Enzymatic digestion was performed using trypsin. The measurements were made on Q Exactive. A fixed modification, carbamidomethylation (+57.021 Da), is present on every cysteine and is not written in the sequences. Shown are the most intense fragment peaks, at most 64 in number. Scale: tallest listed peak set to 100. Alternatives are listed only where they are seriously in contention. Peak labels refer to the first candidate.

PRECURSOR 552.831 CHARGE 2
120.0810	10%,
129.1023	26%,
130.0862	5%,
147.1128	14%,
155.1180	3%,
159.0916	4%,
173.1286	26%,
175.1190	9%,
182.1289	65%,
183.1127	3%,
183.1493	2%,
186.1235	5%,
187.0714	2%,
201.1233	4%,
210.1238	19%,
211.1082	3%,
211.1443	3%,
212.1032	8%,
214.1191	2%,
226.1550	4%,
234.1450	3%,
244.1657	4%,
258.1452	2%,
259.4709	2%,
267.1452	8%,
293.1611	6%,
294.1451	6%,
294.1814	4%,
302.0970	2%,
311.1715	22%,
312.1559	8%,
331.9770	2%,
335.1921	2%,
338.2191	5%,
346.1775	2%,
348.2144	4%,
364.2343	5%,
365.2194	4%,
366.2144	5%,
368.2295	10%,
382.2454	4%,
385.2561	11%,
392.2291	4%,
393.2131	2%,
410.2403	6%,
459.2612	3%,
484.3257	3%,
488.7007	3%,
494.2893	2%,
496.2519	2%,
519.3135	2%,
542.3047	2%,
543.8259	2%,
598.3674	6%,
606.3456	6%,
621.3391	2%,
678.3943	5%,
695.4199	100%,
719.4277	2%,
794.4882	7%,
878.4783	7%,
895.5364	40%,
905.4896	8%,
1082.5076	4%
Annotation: nothing assigned
Proposed peptide: unidentified
Measured neutral mass: 1103.647 Da